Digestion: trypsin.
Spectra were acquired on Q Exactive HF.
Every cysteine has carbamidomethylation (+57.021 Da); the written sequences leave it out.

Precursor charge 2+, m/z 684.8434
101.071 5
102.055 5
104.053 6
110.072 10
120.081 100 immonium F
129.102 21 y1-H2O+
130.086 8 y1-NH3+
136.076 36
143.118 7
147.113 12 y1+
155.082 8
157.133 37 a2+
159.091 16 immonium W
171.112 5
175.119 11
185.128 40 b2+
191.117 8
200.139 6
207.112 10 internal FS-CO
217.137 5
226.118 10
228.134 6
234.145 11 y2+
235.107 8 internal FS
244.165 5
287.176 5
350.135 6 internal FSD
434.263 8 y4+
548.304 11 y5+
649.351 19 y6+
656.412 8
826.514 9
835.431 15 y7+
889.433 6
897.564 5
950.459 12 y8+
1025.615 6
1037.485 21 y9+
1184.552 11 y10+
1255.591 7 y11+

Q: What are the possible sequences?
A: IAFSDWTNSLSK (confident, 99%)

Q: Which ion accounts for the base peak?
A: The annotation at m/z 120.081 is immonium F, which stands for the immonium ion of phenylalanine.